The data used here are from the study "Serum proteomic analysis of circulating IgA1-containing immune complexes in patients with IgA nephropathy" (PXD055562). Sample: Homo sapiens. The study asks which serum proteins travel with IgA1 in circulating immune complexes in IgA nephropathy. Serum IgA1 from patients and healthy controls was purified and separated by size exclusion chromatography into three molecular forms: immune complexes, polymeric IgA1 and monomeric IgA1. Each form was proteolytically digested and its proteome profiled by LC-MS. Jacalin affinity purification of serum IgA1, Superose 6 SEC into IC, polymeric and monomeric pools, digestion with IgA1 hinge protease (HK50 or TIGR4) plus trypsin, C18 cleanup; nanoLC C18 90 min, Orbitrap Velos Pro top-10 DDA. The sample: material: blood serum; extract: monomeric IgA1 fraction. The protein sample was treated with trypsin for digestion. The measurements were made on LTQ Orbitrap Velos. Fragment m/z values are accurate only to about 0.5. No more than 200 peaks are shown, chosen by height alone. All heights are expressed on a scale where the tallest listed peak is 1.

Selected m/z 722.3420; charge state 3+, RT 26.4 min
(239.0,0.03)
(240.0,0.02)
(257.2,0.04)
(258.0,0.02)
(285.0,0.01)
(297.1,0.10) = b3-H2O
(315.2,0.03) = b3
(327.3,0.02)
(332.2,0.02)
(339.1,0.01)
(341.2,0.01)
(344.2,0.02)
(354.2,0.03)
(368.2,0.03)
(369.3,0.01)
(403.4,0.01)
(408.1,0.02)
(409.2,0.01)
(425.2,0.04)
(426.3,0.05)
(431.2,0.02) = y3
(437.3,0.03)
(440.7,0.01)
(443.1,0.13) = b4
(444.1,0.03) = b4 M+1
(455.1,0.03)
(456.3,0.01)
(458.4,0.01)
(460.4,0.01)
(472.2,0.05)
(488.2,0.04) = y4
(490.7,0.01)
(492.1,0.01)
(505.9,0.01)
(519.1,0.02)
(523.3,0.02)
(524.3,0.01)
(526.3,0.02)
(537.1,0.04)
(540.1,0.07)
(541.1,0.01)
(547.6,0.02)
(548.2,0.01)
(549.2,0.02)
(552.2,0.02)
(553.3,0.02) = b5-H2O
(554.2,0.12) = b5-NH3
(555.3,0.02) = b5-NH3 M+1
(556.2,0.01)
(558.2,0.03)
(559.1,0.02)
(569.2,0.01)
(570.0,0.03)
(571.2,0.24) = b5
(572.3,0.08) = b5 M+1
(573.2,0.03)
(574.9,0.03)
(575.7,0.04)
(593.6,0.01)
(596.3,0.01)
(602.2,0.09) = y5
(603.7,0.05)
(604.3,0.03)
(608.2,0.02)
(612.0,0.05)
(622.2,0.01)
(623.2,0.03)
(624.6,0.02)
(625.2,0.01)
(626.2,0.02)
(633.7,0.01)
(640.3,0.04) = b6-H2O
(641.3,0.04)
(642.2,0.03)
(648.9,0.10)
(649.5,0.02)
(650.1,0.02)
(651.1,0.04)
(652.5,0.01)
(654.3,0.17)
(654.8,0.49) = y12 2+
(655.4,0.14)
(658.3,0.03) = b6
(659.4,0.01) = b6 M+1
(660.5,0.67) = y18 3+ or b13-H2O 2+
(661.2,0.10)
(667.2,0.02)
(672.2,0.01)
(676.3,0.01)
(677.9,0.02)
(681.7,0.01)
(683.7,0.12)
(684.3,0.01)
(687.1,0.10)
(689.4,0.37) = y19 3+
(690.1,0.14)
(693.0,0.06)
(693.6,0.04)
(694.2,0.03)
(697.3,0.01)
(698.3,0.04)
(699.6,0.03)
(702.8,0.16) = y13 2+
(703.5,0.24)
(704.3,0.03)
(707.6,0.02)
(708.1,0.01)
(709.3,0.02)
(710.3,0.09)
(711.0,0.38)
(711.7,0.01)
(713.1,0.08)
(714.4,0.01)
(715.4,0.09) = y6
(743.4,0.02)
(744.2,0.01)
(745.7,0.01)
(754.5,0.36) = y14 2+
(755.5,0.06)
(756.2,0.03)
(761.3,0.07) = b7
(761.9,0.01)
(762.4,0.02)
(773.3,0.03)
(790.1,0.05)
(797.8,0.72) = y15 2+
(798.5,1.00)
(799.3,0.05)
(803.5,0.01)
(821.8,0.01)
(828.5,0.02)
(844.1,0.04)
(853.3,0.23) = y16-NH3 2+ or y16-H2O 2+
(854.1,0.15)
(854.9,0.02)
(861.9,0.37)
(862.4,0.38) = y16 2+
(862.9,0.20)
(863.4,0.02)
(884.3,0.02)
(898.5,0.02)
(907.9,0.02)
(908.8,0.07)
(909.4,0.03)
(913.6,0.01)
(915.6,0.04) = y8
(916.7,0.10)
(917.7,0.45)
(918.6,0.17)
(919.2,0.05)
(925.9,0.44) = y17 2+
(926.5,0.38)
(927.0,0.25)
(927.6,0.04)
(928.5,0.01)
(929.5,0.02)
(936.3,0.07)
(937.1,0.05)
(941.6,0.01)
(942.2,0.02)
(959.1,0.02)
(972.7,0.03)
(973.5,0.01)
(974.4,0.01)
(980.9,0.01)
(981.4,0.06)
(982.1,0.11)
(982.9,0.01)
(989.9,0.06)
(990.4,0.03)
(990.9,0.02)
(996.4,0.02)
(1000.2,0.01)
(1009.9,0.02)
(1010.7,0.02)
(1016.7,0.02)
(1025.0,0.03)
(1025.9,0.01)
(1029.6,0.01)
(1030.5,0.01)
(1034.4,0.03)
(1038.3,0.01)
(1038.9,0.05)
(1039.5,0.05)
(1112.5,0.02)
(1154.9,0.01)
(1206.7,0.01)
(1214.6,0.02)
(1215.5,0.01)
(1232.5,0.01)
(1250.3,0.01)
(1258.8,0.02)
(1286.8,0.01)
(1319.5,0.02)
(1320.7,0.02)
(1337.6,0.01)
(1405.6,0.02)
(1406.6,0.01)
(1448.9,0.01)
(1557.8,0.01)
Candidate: VSQQQSCPTCSTSLLNGHFK
Certainty: 99%
Modifications: none | Calculated monoisotopic mass: 2164.0041 Da | Intensity explained: 37% | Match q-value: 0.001 | Protein match: Inter-alpha-trypsin inhibitor heavy chain H1 (ITIH1, P19827) | Location: 238-257 | Protein's organism: Homo sapiens